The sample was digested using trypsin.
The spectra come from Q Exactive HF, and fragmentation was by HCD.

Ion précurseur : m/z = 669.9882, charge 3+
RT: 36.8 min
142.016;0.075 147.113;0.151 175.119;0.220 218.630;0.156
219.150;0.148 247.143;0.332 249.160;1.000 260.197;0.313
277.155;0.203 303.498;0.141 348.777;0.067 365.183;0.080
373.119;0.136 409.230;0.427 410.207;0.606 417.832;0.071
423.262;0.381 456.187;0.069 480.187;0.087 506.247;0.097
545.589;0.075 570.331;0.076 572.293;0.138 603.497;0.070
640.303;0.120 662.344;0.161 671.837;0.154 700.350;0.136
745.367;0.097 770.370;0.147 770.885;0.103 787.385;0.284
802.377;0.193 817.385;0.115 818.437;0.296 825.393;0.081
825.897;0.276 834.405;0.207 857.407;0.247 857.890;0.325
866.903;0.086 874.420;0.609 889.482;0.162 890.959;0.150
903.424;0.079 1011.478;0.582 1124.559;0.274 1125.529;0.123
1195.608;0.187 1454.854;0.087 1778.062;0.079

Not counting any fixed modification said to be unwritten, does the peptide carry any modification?
Yes (oxidation on M5).

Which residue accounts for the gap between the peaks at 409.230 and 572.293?
The interval measures 163.063 and matches tyrosine (Y), residue mass 163.063.

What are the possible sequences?
YLQNM(+15.99)FALHSSQYPHR [confident, 99%]

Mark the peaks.
175.119: y1, 249.160: a2, 277.155: b2, 409.230: y3, 506.247: y8^2+, 572.293: y4, 671.837: y11^2+, 700.350: y5, 787.385: y6, 802.377: y13^2+, 857.890: y14-17^2+, 874.420: y7, 1011.478: y8, 1124.559: y9, 1195.608: y10

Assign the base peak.
m/z 249.160 = a2; the first 2 residues (YL), charge 1+, minus CO.